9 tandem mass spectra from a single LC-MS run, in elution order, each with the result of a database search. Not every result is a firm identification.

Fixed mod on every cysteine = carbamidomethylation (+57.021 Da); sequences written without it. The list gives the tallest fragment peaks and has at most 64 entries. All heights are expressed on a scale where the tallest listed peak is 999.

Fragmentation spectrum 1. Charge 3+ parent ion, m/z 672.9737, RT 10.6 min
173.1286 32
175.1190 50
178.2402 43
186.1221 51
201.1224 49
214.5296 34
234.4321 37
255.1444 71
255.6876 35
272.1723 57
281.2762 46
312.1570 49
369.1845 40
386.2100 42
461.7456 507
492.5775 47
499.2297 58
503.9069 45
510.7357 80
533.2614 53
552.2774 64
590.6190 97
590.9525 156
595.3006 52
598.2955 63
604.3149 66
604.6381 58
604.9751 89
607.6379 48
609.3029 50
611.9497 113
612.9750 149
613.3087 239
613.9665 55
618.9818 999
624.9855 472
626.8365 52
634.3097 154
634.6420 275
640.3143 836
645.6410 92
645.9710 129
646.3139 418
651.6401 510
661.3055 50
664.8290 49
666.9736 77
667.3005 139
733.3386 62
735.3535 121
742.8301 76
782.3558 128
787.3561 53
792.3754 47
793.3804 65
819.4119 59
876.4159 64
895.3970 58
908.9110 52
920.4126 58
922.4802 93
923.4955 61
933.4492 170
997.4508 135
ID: ISENPRRS[Phospho]PTHEM[Oxidation]NPR
Assignment confidence: 0.90
Chemical formula: C78H130N29O30PS
Backbone bonds with an ion: 7 of 15
Protein: Opalin (Opalin, Q7M750)
Explained peaks:
173.1286	a2+
175.1190	y1+
201.1224	b2+
255.1444	y2-NH3+
272.1723	y2+
312.1570	b3-H2O+
369.1845	y3-NH3+
386.2100	y3+
461.7456	b8-H3PO4++
499.2297	y8++
510.7357	b8++
598.2955	y5-CH4SO+
640.3143	precursor-H3PO4+++
651.6401	precursor-CH4SO+++
666.9736	precursor-H2O+++
667.3005	precursor-NH3+++
735.3535	y6-CH4SO+
742.8301	b12++
787.3561	y12++
908.9110	y14++
922.4802	b8-H3PO4+
933.4492	y8-CH4SO+
997.4508	y8+

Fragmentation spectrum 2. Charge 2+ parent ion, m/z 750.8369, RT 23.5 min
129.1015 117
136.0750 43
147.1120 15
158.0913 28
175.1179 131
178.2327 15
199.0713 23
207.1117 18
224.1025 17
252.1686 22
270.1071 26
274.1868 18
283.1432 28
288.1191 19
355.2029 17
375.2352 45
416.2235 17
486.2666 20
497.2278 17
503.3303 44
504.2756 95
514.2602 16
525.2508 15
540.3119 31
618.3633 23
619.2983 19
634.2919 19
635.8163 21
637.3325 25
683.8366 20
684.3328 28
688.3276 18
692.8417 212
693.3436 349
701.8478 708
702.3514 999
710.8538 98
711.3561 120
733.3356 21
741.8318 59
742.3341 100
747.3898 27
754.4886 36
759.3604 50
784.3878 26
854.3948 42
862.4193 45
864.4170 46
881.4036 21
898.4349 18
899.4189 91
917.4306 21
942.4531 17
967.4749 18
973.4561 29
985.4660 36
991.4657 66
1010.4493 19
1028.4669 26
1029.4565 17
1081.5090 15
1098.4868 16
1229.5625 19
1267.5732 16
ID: ESALSRAS[Phospho]DESLR
Assignment confidence: 0.95
Chemical formula: C56H98N19O27P
Backbone bonds with an ion: 5 of 12
Protein: Sodium-dependent phosphate transporter 2 (Slc20a2, Q80UP8)
Explained peaks:
158.0913	y1-NH3+
175.1179	y1+
199.0713	b2-H2O+
270.1071	b3-H2O+
288.1191	b3+
375.2352	y3+
486.2666	y4-H2O+
504.2756	y4+
619.2983	y5+
634.2919	y11-NH3++
637.3325	y12-H3PO4++
688.3276	y6-H3PO4+
701.8478	precursor-H3PO4++
702.3514	precursor-H3PO4++ M+1
741.8318	precursor-H2O++
742.3341	precursor-NH3++
759.3604	y7-H3PO4+
784.3878	b8-H3PO4+
899.4189	b9-H3PO4+
1028.4669	b10-H3PO4+
1267.5732	y11-NH3+

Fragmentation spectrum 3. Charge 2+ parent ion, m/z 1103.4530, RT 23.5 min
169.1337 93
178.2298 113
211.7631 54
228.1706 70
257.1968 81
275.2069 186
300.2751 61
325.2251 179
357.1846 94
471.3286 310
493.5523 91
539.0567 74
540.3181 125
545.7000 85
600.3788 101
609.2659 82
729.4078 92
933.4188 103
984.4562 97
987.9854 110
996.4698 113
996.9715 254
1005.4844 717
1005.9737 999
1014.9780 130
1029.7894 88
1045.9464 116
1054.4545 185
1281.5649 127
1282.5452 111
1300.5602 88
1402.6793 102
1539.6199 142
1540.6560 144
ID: AERGGS[Phospho]S[Phospho]GEELEDEEPVKK
Assignment confidence: 0.90
Chemical formula: C83H138N24O42P2
Backbone bonds with an ion: 5 of 18
Protein: Hepatoma-derived growth factor-related protein 2 (Hdgfl2, Q3UMU9)
Explained peaks:
257.1968	y2-H2O+
275.2069	y2+
357.1846	b3+
471.3286	y4+
600.3788	y5+
729.4078	y6+
1054.4545	precursor-H3PO4++

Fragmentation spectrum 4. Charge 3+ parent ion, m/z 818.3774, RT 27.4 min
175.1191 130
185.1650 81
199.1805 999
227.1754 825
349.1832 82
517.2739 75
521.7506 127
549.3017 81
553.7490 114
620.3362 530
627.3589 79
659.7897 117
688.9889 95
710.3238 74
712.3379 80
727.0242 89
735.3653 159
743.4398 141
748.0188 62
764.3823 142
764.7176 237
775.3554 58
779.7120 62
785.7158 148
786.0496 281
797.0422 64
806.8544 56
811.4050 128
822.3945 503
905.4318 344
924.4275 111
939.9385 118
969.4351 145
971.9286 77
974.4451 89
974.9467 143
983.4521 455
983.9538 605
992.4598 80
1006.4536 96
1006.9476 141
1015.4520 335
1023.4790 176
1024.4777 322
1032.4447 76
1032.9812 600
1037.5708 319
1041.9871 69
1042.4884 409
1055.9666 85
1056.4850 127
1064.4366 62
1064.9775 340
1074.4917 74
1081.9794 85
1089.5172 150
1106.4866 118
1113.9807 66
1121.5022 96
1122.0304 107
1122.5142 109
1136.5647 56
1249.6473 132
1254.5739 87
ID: ILVSSSRPQS[Phospho]PDHM[Oxidation]SDASISSR
Assignment confidence: 0.98
Chemical formula: C96H162N31O40PS
Backbone bonds with an ion: 12 of 21
Protein: Capping protein inhibiting regulator of actin like (Cracdl, E9Q3M9)
Explained peaks:
175.1191	y1+
199.1805	a2+
227.1754	b2+
349.1832	y3+
521.7506	y10-CH4SO++
549.3017	y5+
553.7490	y10++
620.3362	y6+
659.7897	y12++
735.3653	y7+
743.4398	b7+
785.7158	precursor-H3PO4+++
786.0496	precursor-H3PO4+++ M+1
797.0422	precursor-CH4SO+++
806.8544	y15-H3PO4++
822.3945	y8+
905.4318	y9-CH4SO+
969.4351	y9+
971.9286	y18-H3PO4++
1015.4520	y19-H3PO4++
1032.4447	y19-CH4SO++
1037.5708	b10-H3PO4+
1042.4884	y10-CH4SO+
1064.4366	y19++
1064.9775	y20-H3PO4++
1081.9794	y20-CH4SO++
1106.4866	y10+
1113.9807	y20++
1249.6473	b12-H3PO4+
1254.5739	y12-CH4SO+

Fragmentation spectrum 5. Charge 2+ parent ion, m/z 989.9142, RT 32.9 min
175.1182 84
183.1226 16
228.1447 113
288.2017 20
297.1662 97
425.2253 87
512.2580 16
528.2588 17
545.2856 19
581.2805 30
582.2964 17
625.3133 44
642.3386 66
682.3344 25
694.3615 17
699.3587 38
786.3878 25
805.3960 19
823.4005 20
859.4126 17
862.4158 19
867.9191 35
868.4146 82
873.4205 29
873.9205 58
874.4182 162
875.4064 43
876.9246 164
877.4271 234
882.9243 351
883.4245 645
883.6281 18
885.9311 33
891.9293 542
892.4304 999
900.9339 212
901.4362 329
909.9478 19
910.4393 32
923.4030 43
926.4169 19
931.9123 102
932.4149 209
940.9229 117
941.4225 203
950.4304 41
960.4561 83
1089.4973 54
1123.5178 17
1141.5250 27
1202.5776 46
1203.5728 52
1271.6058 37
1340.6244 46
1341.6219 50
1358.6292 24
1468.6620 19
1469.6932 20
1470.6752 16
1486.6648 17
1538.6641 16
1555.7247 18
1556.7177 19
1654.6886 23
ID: RAS[Phospho]QSS[Phospho]LESSSGPPCIR
Assignment confidence: 0.85
Chemical formula: C72H125N25O34P2S
Backbone bonds with an ion: 11 of 16
Protein: Regulating synaptic membrane exocytosis protein 1 (Rims1, Q99NE5)
Explained peaks:
175.1182	y1+
228.1447	b2+
288.2017	y2+
297.1662	b3-H3PO4+
425.2253	b4-H3PO4+
512.2580	b5-H3PO4+
528.2588	y4-NH3+
545.2856	y4+
625.3133	y5-NH3+
642.3386	y5+
682.3344	y6-NH3+
699.3587	y6+
786.3878	y7+
873.4205	y8+
940.9229	precursor-H3PO4++
941.4225	precursor-H3PO4++ M+1
960.4561	y9+
1089.4973	y10+
1202.5776	y11+
1203.5728	y11+ M+1
1271.6058	y12-H3PO4+
1358.6292	y13-H3PO4+

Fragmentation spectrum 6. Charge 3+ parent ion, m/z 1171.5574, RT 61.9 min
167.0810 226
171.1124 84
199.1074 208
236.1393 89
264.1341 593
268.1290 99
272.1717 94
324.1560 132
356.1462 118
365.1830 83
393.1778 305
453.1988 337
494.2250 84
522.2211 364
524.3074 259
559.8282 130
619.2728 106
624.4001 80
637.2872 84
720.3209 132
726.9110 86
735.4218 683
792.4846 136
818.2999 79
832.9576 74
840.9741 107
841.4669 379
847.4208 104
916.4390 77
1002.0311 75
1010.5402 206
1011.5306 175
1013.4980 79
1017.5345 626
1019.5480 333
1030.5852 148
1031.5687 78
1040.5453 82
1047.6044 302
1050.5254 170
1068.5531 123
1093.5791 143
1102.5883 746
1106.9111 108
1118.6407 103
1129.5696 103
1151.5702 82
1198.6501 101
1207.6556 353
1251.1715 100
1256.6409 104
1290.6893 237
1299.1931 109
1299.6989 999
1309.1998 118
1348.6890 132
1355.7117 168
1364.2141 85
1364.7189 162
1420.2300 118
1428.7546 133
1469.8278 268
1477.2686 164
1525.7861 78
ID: TPS[Phospho]PPEEPS[Phospho]PLPSPTASPNHTLAPASPAPVRPR
Assignment confidence: 0.35
Could also be: TPS[Phospho]PPEEPSPLPS[Phospho]PTASPNHTLAPASPAPVRPR, 0.25; TPS[Phospho]PPEEPSPLPSPTAS[Phospho]PNHTLAPASPAPVRPR, 0.20
The doubt is over which residue is modified.
Explained peaks for the leading candidate:
171.1124	a2+
199.1074	b2+
268.1290	b3-H3PO4+
272.1717	y2+
324.1560	PPE internal
356.1462	PEE internal
365.1830	b4-H3PO4+
453.1988	PPEE internal
524.3074	y10++
559.8282	y11++
624.4001	y5+
720.3209	b7-H3PO4+
726.9110	y14-NH3++
735.4218	y14++
792.4846	y7+
818.2999	b7+
840.9741	y16++
1010.5402	y20-NH3++
1030.5852	y10-NH3+
1047.6044	y10+
1102.5883	y22-NH3++
1118.6407	y11+
1207.6556	y24-NH3++
1299.1931	y26-H3PO4++
1469.8278	y14+
1525.7861	y29++

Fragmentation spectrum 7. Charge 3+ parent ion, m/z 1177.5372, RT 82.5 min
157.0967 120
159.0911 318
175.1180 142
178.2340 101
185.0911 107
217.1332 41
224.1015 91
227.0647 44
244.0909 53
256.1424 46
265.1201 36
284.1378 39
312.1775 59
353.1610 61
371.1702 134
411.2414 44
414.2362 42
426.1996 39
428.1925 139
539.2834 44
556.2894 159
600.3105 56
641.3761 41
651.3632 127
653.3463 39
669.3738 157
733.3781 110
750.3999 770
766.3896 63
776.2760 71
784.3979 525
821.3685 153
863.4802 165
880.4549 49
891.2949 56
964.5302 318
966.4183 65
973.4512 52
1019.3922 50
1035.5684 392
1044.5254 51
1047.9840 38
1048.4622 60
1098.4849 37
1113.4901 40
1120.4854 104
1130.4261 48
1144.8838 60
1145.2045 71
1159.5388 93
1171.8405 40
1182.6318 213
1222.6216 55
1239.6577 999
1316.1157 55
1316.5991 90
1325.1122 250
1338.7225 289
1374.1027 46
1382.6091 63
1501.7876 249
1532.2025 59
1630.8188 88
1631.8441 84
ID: SPWGKLDPYDS[Phospho]SEDDKEYVGFATLPNQVHR
Assignment confidence: 0.50
Could also be: SPWGKLDPYDSS[Phospho]EDDKEYVGFATLPNQVHR, 0.50
The doubt is over which residue is modified.
Protein: Septin-4 (Septin4, P28661)
Explained peaks for the leading candidate:
157.0967	a2+
159.0911	Imm-W
175.1180	y1+
185.0911	b2+
256.1424	PW-CO internal
284.1378	PW internal
312.1775	y2+
353.1610	b3-H2O+
371.1702	b3+
411.2414	y3+
414.2362	GKLD internal
428.1925	b4+
556.2894	b5+
641.3761	a6+
651.3632	b6-H2O+
653.3463	y5+
669.3738	b6+
733.3781	y6-NH3+
750.3999	y6+
766.3896	b7-H2O+
784.3979	b7+
863.4802	y7+
964.5302	y8+
966.4183	b17-H3PO4++
1035.5684	y9+
1144.8838	precursor-H3PO4+++
1159.5388	b10+
1182.6318	y10+
1222.6216	y11-NH3+
1239.6577	y11+
1325.1122	y23-H3PO4++
1338.7225	y12+
1374.1027	y23++
1501.7876	y13+
1630.8188	y14+

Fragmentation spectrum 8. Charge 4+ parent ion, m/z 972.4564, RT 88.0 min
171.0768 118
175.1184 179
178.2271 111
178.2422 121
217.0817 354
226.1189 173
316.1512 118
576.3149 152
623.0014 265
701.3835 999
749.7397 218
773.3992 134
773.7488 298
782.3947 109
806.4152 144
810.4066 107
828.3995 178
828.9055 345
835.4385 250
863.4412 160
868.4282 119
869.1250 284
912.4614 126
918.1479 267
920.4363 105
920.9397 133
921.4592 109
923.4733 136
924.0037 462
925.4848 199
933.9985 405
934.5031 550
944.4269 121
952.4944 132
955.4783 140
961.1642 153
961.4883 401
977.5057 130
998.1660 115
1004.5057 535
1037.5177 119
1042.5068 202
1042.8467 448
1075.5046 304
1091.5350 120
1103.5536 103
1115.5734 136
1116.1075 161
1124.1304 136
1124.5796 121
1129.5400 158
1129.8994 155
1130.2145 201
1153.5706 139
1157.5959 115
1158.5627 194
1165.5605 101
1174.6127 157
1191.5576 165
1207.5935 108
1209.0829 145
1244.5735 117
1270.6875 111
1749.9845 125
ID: TDVS[Phospho]NFDEEFTGEAPTLSPPRDARPLTAAEQAAFR
Assignment confidence: 0.35
Could also be: TDVSNFDEEFTGEAPT[Phospho]LSPPRDARPLTAAEQAAFR, 0.10; TDVSNFDEEFT[Phospho]GEAPTLSPPRDARPLTAAEQAAFR, 0.05; TDVSNFDEEFTGEAPTLS[Phospho]PPRDARPLTAAEQAAFR, 0.05
The doubt is over which residue is modified.
Explained peaks for the leading candidate:
175.1184	y1+
217.0817	b2+
316.1512	b3+
623.0014	y17+++
701.3835	y13++
863.4412	y8+
925.4848	y17-NH3++
933.9985	y17++
934.5031	y17++ M+1
977.5057	y18++
1124.5796	y21-NH3++
1157.5959	y11-NH3+
1174.6127	y11+

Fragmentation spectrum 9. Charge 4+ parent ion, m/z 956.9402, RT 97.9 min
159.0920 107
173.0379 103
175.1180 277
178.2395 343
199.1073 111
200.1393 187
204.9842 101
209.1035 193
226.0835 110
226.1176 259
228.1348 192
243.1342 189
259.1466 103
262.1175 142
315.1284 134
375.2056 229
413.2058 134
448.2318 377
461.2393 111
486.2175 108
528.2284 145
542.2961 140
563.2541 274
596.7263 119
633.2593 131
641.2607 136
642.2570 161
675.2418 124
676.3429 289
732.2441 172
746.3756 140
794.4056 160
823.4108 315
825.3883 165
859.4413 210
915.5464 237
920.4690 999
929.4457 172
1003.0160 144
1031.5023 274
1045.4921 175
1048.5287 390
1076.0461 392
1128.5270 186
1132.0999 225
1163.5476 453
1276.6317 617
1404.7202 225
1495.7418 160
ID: SKDEEADS[Phospho]DNYEVLFNLEELKLDQPFIDCIR
Assignment confidence: 0.40
Could also be: S[Phospho]KDEEADSDNYEVLFNLEELKLDQPFIDCIR, 0.35; SKDEEADSDNY[Phospho]EVLFNLEELKLDQPFIDCIR, 0.10
The doubt is over which residue is modified.
Protein: Prolyl endopeptidase-like (Prepl, Q8C167)
Explained peaks for the leading candidate:
175.1180	y1+
199.1073	b2-NH3+
200.1393	NL-CO internal
226.1176	QP internal
228.1348	NL internal
243.1342	LE internal
262.1175	FN internal
448.2318	y3+
486.2175	NLEE internal
563.2541	y4+
676.3429	y5+
732.2441	b12++
823.4108	y6+
920.4690	y7+
1031.5023	y8-NH3+
1048.5287	y8+
1132.0999	y18++
1163.5476	y9+
1276.6317	y10+
1404.7202	y11+

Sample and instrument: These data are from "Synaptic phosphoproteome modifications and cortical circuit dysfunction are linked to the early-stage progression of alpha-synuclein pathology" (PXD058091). The sample derives from Mus musculus. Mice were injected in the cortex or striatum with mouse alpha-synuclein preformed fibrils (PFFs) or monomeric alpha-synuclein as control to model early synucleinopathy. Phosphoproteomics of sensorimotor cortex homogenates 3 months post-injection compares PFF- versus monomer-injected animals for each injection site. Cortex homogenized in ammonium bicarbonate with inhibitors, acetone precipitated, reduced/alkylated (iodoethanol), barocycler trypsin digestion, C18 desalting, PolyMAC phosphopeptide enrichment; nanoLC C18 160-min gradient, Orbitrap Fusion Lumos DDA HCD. Sample conditions: strain: C57; material: sensorimotor cortex homogenate; treatment: alpha-synuclein preformed fibrils; time: 3 months post-injection; extract: phosphopeptide enrichment (PolyMAC). Proteolytic enzyme: trypsin. Which instrument and fragmentation? Orbitrap Fusion Lumos and HCD.